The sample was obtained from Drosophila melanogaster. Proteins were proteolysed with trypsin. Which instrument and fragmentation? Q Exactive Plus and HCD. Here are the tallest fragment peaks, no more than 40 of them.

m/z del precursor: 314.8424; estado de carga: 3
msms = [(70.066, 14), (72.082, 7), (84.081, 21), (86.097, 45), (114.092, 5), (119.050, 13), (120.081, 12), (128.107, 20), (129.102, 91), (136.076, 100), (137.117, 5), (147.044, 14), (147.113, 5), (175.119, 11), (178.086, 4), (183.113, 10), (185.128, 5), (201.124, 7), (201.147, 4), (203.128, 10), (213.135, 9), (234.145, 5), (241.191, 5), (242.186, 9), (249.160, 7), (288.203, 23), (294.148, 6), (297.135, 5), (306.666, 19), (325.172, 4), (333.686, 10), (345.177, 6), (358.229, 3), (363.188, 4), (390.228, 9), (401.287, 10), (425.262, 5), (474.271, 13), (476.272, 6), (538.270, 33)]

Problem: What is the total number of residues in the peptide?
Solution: 7 amino acid residues.

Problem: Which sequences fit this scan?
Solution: YLKPFM[Oxidation]K
Chance of being right: 0.99
Competing matches: -

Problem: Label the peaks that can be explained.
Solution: 147.113 (y1), 294.148 (y2), 538.270 (y4), 333.686 (y5^2), 390.228 (y6^2), 203.128 (b3^2), 129.102 (y1-H2O), 474.271 (y4-CH4SO), 325.172 (y5-NH3^2), 358.229 (y6-CH4SO^2), 249.160 (a2), 242.186 (internal-LK), 70.066 (immonium P), 84.081 (immonium K-NH3), 86.097 (immonium L/I), 120.081 (immonium F), 136.076 (immonium Y)